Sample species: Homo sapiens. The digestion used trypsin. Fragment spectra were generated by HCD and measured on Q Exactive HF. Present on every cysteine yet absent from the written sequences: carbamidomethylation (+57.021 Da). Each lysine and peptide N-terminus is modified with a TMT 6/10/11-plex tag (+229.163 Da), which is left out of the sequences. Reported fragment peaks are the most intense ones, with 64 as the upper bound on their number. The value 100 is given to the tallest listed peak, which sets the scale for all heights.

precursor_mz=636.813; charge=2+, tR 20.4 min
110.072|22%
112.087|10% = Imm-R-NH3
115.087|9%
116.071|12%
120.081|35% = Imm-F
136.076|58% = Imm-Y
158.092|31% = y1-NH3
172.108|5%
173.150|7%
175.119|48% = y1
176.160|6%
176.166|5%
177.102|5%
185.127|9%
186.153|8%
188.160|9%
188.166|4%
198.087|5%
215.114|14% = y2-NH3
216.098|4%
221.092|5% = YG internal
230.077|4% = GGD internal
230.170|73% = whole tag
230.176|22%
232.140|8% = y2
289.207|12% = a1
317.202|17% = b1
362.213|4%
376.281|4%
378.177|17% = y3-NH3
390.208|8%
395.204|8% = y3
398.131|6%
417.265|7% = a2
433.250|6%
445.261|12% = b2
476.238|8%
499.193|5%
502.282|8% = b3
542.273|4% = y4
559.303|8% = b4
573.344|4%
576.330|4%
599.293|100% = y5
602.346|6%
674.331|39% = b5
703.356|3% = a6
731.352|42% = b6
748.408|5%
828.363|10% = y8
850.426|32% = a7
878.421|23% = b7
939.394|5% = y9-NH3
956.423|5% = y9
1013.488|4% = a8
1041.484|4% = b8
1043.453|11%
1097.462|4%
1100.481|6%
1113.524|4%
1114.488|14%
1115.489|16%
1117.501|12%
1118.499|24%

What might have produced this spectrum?
* SQGGDGFYGR (0.99)

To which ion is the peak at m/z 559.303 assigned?
m/z 559.303: b4, the first 4 residues (SQGG), charge 1+.